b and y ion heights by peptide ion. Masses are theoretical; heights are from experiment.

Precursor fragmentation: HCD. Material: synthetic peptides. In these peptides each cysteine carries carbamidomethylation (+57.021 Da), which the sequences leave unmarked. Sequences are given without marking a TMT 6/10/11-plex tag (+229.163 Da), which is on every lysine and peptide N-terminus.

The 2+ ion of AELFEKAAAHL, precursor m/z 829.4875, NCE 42
(132.102) 5 y1, (269.161) 59 y2, (301.207) 51 b1, (340.198) 8 y3, (411.235) 8 y4, (430.250) 100 b2
(482.272) 9 y5, (543.334) 56 b3, (588.855) 34 b6 2+, (624.374) 65 b7 2+, (659.892) 57 b8 2+, (690.402) 35 b4
(695.411) 29 b9 2+, (763.940) 6 b10 2+, (819.445) 43 b5, (839.530) 9 y6, (968.573) 4 y7, (1115.641) 8 y8
(1176.703) 10 b6, (1247.740) 8 b7, (1318.777) 7 b8

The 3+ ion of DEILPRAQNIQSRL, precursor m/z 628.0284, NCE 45
(132.102) 4 y1, (288.203) 4 y2, (345.197) 43 b1, (375.235) 6 y3, (474.240) 100 b2, (477.285) 8 b6 2+
(503.294) 12 y4, (512.803) 2 b7 2+, (576.832) 11 b8 2+, (587.324) 58 b3, (591.839) 6 y10 2+, (616.378) 5 y5
(633.854) 28 b9 2+, (648.381) 8 y11 2+, (690.396) 4 b10 2+, (700.408) 26 b4, (704.923) 2 y12 2+, (730.421) 5 y6
(754.425) 3 b11 2+, (769.444) 4 y13 2+, (797.461) 2 b5, (797.941) 2 b12 2+, (858.479) 3 y7, (929.516) 6 y8

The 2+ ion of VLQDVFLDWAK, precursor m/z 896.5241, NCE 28
(329.239) 57 b1, (376.276) 86 y1, (442.323) 29 b2, (447.313) 14 y2, (570.381) 29 b3, (633.392) 100 y3
(685.408) 43 b4, (748.419) 14 y4, (861.503) 29 y5, (1008.572) 14 y6, (1107.640) 29 y7, (1159.656) 43 b8
(1222.667) 14 y8

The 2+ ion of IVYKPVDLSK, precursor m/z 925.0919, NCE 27
(343.254) 47 b1, (376.276) 20 y1, (442.323) 37 b2, (463.308) 16 y2, (576.392) 100 y3, (605.386) 22 b3
(622.903) 10 y7 2+, (637.400) 23 b7 2+, (691.419) 10 y4, (693.942) 3 b8 2+, (704.434) 21 y8 2+, (737.458) 6 b9 2+
(753.968) 43 y9 2+, (887.540) 95 y6, (962.644) 72 b4, (1158.765) 6 b6, (1244.798) 13 y7, (1273.792) 52 b7
(1407.861) 15 y8, (1473.908) 4 b9, (1506.930) 16 y9

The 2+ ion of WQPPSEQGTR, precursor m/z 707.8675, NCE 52
(175.119) 78 y1, (276.167) 9 y2, (333.188) 15 y3, (416.250) 100 b1, (461.247) 33 y4, (544.308) 60 b2
(590.289) 4 y5, (677.321) 7 y6, (774.374) 13 y7, (871.427) 13 y8